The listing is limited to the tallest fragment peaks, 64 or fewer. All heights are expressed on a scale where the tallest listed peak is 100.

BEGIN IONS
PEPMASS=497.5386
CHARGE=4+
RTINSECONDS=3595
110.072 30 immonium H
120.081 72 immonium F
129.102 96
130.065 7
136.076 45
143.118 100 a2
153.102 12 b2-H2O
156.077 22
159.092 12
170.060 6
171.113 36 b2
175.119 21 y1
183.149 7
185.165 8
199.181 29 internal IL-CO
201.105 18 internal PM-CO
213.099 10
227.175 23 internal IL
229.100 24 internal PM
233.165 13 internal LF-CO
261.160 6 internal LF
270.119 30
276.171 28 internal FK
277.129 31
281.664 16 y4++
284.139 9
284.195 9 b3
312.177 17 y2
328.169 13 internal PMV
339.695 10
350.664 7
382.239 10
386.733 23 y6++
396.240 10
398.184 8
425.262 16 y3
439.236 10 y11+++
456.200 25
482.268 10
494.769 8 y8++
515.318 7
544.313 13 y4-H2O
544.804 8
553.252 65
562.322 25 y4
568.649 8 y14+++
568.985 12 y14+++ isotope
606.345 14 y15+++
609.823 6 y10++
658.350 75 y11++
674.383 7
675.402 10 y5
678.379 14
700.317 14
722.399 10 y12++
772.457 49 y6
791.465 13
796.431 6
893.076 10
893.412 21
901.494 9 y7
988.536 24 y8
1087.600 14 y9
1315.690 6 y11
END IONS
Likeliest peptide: AVILFKPMVSEPIHIHR 99%
Modified residues: none | Chemical formula: C93H151N25O21S | Theoretical neutral mass: 1986.1237 Da | Cleavages seen: 14 of 16 | Source protein: Inositol hexakisphosphate and diphosphoinositol-pentakisphosphate kinase 2 (PPIP5K2, O43314) | Location: 944-960 | Neutral mass: 1986.125 Da

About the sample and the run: The sample was sourced from Homo sapiens. Sample conditions: extract: whole proteome; method: triplex SILAC (light/medium/heavy), basic reversed-phase fractionation, Q Exactive; silac mix: light lenalidomide 1 uM, medium lenalidomide 10 uM, heavy DMSO; fraction: 04. Proteolytic enzyme: trypsin. Fragmentation was done with HCD.